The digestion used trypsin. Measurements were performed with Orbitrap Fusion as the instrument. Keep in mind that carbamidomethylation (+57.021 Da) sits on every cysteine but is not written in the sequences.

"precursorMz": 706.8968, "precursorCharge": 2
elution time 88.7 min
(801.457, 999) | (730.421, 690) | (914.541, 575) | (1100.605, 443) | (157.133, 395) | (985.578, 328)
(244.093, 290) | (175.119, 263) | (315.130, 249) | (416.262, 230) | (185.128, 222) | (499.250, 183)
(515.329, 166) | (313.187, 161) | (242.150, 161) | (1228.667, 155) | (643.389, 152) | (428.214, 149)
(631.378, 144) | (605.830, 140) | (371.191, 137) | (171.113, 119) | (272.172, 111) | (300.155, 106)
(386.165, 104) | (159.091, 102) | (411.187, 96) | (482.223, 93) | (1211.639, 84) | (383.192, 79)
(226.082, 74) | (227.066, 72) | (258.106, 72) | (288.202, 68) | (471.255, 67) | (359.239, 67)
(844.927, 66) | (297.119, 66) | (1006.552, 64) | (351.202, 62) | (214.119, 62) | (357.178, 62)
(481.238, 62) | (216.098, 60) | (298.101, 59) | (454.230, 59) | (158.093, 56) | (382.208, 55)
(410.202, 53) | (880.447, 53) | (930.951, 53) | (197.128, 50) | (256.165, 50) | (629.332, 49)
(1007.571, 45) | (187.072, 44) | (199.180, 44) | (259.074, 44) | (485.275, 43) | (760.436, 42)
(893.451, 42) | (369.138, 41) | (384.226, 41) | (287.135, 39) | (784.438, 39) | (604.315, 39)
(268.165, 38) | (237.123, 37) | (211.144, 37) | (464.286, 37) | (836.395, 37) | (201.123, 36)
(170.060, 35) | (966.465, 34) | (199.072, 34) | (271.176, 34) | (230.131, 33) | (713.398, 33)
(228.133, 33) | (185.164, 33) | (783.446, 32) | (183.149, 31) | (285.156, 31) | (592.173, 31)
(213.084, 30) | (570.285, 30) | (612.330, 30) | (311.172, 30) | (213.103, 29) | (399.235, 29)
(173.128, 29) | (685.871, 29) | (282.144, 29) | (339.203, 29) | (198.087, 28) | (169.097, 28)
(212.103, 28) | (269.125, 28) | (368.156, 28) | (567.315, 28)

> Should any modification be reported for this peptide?
No modification to report.

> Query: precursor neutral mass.
From (m/z − 1.00728) × 2 we get 1411.779 Da.

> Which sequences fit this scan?
AIQDALASQVGAIR (secure, 99%)

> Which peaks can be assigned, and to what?
a2: 157.133
y1-NH3: 158.093
y1: 175.119
b2: 185.128
int DA: 187.072
int SQ-H2O: 198.087
int SQ: 216.098
int QV: 228.133
int IQ: 242.150
int QD: 244.093
int ALA: 256.165
int ASQ-H2O: 269.125
y2-NH3: 271.176
int QVG: 285.156
int ASQ: 287.135
y2: 288.202
int DAL: 300.155
b3: 313.187
int QDA: 315.130
int IQD: 357.178
y3: 359.239
int DALA: 371.191
y4-NH3: 399.235
b4-H2O: 410.202
b4-NH3: 411.187
y4: 416.262
b4: 428.214
a5: 471.255
b5-H2O: 481.238
b5-NH3: 482.223
b5: 499.250
y5: 515.329
y12-H2O²⁺: 605.830
b6: 612.330
y6: 643.389
y7-NH3: 713.398
y7: 730.421
y8-H2O: 783.446
y8-NH3: 784.438
y8: 801.457
b9-H2O: 880.447
y9: 914.541
y10: 985.578
y11: 1100.605
y12-NH3: 1211.639
y12: 1228.667

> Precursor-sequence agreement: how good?
The expected m/z is 706.8964, making the error +0.5 ppm.

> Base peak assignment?
That peak, m/z 801.457, is y8: the last 8 residues (ASQVGAIR), charge 1+.

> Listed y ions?
y1, y2, y3, y4, y5, y6, y7, y8, y9, y10, y11 and y12.

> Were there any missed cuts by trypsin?
It has none.